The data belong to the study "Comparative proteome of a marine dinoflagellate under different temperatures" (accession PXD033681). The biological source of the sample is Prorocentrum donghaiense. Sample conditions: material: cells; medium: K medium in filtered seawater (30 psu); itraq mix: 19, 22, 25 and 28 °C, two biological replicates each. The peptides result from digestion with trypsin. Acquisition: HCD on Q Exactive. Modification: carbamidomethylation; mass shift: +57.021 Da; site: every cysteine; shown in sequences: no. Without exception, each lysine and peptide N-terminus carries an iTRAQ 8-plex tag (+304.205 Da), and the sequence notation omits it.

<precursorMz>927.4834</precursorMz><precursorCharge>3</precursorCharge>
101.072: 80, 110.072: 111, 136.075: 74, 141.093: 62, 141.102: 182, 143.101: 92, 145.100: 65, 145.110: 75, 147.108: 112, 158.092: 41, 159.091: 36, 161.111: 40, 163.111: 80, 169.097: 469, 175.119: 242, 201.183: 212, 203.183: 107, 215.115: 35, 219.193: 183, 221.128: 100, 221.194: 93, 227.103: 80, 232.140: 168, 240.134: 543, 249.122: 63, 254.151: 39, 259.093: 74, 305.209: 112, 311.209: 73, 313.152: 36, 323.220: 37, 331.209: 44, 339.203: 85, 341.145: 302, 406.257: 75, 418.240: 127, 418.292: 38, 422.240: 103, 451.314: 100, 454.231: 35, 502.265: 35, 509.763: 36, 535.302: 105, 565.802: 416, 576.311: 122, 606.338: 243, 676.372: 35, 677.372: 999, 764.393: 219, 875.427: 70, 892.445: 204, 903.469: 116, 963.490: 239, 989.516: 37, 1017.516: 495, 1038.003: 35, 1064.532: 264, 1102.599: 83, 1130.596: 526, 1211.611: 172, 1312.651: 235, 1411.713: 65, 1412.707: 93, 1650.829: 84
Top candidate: TEAAPENLPAAVTFTAQSTSASVGR, 99%
PTMs: only the fixed ones
Chemical formula: C112[13C]7H194N33[15N]O42
Monoisotopic mass: 2779.4295 Da
Error: -0.4 ppm
Matched intensity: 74%
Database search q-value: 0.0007
From protein: FHA domain-containing protein (PCOR1329_LOCUS57006, A0ABN9VE07)
Residues: 16-40
Observed mass: 2779.428 Da
Residues the ladder does not order: P5-E6, P9-A11, S18-T19, S20-A21
Explained peaks:
immonium Q: 101.072
int. AP-28: 141.102
y(1)-17: 158.092
int. AP: 169.097
y(1): 175.119
y(2)-17: 215.115
int. TF-28: 221.128
int. PE: 227.103
y(2): 232.140
int. AAP: 240.134
int. TF: 249.122
y(3): 331.209
int. PAAV: 339.203
int. PEN: 341.145
b(1): 406.257
y(4): 418.240
int. PENL: 454.231
b(2): 535.302
y(6): 576.311
b(3): 606.338
b(4): 677.372
y(8): 764.393
y(9)-17: 875.427
y(9): 892.445
b(6): 903.469
y(10): 963.490
a(7): 989.516
b(7): 1017.516
y(11): 1064.532
a(8): 1102.599
b(8): 1130.596
y(12): 1211.611
y(13): 1312.651
y(14): 1411.713
y(14) iso1: 1412.707
y(17): 1650.829